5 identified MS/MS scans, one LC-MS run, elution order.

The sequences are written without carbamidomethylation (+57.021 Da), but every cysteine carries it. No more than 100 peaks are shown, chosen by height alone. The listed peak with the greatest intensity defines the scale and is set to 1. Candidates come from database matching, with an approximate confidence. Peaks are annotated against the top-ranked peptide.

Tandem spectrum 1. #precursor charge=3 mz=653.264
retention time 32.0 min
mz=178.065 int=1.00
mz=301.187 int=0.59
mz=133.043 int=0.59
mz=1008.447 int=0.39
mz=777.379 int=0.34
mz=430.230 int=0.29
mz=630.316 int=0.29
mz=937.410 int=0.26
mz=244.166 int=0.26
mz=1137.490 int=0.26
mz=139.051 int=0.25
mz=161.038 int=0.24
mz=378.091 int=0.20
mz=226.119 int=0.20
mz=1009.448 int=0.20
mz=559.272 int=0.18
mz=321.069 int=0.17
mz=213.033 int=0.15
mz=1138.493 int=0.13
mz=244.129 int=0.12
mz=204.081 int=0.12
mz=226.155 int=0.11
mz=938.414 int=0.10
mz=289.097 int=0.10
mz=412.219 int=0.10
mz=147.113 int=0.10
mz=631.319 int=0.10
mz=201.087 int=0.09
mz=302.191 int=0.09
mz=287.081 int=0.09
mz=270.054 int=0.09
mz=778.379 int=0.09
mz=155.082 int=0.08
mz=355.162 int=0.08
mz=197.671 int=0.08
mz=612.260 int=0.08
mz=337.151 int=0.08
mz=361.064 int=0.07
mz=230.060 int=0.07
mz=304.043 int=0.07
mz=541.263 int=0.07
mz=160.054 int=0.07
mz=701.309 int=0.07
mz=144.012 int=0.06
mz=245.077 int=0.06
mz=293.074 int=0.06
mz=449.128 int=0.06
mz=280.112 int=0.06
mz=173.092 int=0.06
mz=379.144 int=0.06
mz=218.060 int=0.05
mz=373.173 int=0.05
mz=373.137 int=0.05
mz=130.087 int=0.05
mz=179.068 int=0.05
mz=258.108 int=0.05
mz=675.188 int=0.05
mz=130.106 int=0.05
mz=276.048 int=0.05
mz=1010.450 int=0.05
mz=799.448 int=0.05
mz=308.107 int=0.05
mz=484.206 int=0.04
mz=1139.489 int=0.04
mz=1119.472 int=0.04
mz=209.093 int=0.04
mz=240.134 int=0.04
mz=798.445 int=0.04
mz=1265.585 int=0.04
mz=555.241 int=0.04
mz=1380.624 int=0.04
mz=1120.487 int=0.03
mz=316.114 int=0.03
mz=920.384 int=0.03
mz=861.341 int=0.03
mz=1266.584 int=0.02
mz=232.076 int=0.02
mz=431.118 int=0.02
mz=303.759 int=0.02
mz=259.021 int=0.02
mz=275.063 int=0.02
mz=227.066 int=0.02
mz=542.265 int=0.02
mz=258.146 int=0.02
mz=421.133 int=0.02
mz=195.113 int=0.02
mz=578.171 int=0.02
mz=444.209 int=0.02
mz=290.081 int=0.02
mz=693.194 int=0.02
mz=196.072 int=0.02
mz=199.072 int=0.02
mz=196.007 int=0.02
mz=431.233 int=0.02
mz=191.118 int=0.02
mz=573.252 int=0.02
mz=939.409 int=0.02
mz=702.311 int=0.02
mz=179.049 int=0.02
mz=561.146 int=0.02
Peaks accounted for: 130.087 (y1-NH3), 133.043 (a1), 147.113 (y1), 155.082 (internal GP), 173.092 (internal AE-CO), 201.087 (internal AE), 204.081 (internal AC-CO), 218.060 (internal CG), 226.155 (y2-H2O), 227.066 (internal ED-H2O), 232.076 (internal AC), 240.134 (internal KE-H2O), 244.129 (internal DK), 244.166 (y2), 245.077 (internal ED), 258.108 (internal GAE), 258.146 (internal KE), 280.112 (internal CF-CO), 289.097 (internal CGA), 293.074 (a2), 301.187 (y3), 302.191 (y3 isotope), 308.107 (internal CF), 316.114 (internal AED), 321.069 (b2), 355.162 (internal EDK-H2O), 373.137 (internal GAED), 373.173 (internal EDK), 378.091 (b3), 379.144 (internal ACF), 412.219 (y4-H2O), 421.133 (a4), 430.230 (y4), 431.118 (b4-H2O), 431.233 (y4 isotope), 444.209 (internal AEDK), 449.128 (b4), 541.263 (y5-H2O), 542.265 (y5-H2O isotope), 559.272 (y5), 578.171 (b5), 630.316 (y6), 631.319 (y6 isotope), 675.188 (b6-H2O), 693.194 (b6), 777.379 (y7), 778.379 (y7 isotope), 920.384 (y8-NH3), 937.410 (y8), 938.414 (y8 isotope), 939.409 (y8 2nd isotope), 1008.447 (y9), 1009.448 (y9 isotope), 1010.450 (y9 2nd isotope), 1119.472 (y10-H2O), 1137.490 (y10), 1138.493 (y10 isotope), 1139.489 (y10 2nd isotope), 1265.585 (y11), 1266.584 (y11 isotope), 1380.624 (y12)
Best match: CCGAEDKEACFAEEGPK
Match confidence: 99%

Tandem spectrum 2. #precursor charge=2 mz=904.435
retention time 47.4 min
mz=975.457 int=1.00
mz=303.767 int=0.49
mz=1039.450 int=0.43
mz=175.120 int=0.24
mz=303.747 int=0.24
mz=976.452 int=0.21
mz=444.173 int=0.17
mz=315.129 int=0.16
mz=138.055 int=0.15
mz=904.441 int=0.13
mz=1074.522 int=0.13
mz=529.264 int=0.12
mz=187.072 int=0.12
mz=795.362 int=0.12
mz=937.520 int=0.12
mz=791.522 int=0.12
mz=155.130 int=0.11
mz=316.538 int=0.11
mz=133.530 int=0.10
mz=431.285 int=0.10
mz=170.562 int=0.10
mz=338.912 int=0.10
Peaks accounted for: 175.120 (y1), 187.072 (b2), 315.129 (b3), 444.173 (b4), 795.362 (y7), 975.457 (y9-CH4SO), 976.452 (y9-CH4SO isotope), 1039.450 (y9), 1074.522 (y10-CH4SO)
Best match: GEQELLVPM[Oxidation]SSAYPDR
Match confidence: 90%

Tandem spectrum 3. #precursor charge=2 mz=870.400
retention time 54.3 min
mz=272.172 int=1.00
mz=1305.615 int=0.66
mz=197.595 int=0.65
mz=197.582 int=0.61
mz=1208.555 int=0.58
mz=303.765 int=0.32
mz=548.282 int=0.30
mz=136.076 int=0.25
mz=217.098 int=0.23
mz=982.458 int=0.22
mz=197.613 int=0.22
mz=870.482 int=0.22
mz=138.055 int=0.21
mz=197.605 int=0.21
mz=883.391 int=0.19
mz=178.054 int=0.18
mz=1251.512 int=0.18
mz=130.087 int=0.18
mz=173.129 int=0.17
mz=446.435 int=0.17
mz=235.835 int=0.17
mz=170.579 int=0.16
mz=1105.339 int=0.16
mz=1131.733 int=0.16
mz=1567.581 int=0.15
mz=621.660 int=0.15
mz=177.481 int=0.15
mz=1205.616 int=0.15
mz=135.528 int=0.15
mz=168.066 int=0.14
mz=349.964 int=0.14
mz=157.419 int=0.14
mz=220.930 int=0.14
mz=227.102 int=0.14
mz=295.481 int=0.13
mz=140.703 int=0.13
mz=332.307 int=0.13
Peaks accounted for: 136.076 (immonium Y), 217.098 (b2-H2O), 272.172 (y2), 548.282 (y4), 883.391 (y7), 982.458 (y8), 1208.555 (y10), 1305.615 (y11)
Best match: FSEAPPEVYGDFEPR
Match confidence: 90%

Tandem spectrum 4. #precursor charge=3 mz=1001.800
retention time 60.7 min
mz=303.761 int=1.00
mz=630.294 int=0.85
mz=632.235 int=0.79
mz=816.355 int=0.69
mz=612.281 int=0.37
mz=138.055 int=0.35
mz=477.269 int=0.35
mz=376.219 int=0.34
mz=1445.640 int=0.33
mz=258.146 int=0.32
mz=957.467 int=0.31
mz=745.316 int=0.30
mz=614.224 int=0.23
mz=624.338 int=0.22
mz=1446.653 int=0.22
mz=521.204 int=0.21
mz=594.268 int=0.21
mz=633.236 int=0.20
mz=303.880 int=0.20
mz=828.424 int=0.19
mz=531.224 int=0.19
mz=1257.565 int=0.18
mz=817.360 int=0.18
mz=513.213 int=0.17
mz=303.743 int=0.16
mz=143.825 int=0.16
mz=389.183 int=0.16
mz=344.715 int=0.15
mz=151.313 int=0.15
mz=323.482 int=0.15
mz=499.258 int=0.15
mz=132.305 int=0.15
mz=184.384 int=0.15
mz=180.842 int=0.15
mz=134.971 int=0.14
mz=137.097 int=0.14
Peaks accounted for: 258.146 (y2-NH3), 376.219 (y3), 389.183 (internal M[Oxidation]QL), 477.269 (y4), 513.213 (b6-H2O), 531.224 (b6), 612.281 (b7-H2O), 624.338 (y5), 630.294 (b7), 632.235 (internal PGDSM[Oxidation]Q), 633.236 (internal PGDSM[Oxidation]Q isotope), 828.424 (y7), 957.467 (y8), 1257.565 (y11), 1445.640 (b15), 1446.653 (b15 isotope)
Best match: MGPSSAVPGDSM[Oxidation]QLAITSGNEEGFFTTQK
Match confidence: 90%

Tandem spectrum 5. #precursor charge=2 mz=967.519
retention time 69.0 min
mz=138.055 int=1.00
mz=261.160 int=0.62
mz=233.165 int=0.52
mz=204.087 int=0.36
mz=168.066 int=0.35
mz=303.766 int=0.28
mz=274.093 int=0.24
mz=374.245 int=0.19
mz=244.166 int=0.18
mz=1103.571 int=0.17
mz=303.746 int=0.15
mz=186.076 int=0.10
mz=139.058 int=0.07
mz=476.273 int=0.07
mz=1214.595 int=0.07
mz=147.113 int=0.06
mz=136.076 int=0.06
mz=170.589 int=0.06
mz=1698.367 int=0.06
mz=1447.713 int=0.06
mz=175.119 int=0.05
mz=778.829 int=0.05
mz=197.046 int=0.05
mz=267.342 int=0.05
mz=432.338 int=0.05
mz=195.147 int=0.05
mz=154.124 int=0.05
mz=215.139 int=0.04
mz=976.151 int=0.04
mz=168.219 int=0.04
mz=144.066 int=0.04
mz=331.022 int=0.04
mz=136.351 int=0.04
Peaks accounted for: 147.113 (y1), 233.165 (a2), 261.160 (b2), 374.245 (b3), 476.273 (y4), 1103.571 (y10), 1447.713 (y13)
Best match: FIILSQEGPLCSLSIEK
Match confidence: 90%

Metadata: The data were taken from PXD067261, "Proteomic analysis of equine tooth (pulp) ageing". Sampled organism(s): Equus caballus. Label-free proteomics of horse cheek tooth dental pulp to characterise protein changes with ageing and dental disease. Teeth came from mature adult, old healthy and diseased (apical infection) horses, with old healthy teeth as age-matched controls for disease. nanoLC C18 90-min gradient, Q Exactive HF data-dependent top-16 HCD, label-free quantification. Recorded for this sample: material: dental pulp of cheek tooth; extract: guanidine hydrochloride extract. Protease for the digest: trypsin. Acquired on Q Exactive HF.